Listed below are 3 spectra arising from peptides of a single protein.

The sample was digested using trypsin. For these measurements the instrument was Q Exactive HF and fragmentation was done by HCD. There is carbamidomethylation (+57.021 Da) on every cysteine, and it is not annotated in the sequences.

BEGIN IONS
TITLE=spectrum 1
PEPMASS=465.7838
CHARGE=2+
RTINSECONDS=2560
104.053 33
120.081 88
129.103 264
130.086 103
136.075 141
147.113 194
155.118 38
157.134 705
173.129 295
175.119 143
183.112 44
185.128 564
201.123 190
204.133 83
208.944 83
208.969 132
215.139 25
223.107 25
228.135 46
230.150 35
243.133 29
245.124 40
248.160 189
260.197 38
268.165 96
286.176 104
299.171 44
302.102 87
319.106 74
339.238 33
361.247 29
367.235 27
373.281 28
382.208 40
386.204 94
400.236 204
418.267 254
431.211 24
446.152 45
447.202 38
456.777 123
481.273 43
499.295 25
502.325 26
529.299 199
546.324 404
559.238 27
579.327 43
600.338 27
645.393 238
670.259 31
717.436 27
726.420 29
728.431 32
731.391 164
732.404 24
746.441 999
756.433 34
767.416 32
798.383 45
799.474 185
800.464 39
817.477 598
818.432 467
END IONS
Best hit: IATVQGITK (prob. 0.99)
Assignments:
746.441 y7+
157.134 a2+
817.477 y8+
185.128 b2+
546.324 y5+
129.103 y1-H2O+
418.267 y4+
645.393 y6+
400.236 y8-H2O++
529.299 y5-NH3+
147.113 y1+
201.123 y4-NH3++
248.160 y2+
799.474 y8-H2O+
456.777 precursor-H2O++
286.176 b3+
130.086 y1-NH3+
268.165 b3-H2O+
386.204 internal-TVQG
228.135 internal-VQ
299.171 internal-QGI
230.150 y2-H2O+
728.431 y7-H2O+
361.247 y3+
367.235 b4-H2O+
215.139 internal-IT

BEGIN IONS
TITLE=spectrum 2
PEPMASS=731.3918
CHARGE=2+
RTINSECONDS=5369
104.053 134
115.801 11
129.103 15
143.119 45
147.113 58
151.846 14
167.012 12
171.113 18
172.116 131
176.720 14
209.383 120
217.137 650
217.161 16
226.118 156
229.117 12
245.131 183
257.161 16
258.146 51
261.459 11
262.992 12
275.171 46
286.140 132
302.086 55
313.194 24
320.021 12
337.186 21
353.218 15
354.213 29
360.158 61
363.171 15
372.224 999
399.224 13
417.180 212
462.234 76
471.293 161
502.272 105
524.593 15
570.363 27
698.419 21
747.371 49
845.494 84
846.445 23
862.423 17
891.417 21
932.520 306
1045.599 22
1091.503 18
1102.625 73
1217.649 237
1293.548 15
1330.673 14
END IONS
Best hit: MIDGISFQVVPQK (prob. 0.99)
Assignments:
372.224 y3+
217.137 a2+
932.520 y8+
1217.649 y11+
417.180 b4+
245.131 b2+
471.293 y4+
226.118 internal-PQ
104.053 imm(M)
286.140 internal-IDG
845.494 y7+
462.234 internal-SFQV
1102.625 y10+
360.158 b3+
147.113 y1+
258.146 y2-NH3+
275.171 y2+
143.119 internal-GI-CO
354.213 y3-H2O+
570.363 y5+
1045.599 y9+
698.419 y6+
171.113 internal-GI
257.161 y2-H2O+
129.103 y1-H2O+
399.224 internal-IDGI
229.117 internal-ID

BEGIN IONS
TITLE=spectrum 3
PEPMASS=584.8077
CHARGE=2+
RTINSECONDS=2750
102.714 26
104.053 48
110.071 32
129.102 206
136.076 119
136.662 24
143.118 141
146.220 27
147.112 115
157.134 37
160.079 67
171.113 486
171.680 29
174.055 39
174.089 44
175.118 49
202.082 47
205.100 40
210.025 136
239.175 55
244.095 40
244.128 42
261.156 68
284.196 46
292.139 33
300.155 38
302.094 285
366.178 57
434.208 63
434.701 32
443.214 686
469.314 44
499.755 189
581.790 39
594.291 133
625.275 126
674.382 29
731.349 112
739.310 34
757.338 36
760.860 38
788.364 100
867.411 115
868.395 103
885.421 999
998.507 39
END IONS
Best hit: VAIPGHGFENK (prob. 0.99)
Assignments:
885.421 y8+
443.214 y8++
171.113 b2+
129.102 y1-H2O+
499.755 y9++
143.118 a2+
594.291 y5+
625.275 internal-PGHGFE
867.411 y8-H2O+
147.112 y1+
731.349 y6+
868.395 y8-NH3+
788.364 y7+
261.156 y2+
434.208 y8-H2O++
366.178 y6++
284.196 b3+
244.128 y2-NH3+
244.095 internal-EN
998.507 y9+
292.139 internal-PGH
110.071 imm(H)
434.701 y8-NH3++

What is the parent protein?
Transcriptional regulator (BSQ49_04370, A0A3S6QND8, Liquorilactobacillus hordei).

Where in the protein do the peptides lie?
VAIPGHGFENK (120-130), IATVQGITK (235-243), MIDGISFQVVPQK (288-300).

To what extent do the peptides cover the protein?
The protein has 317 residues and they cover 33 of them (10%).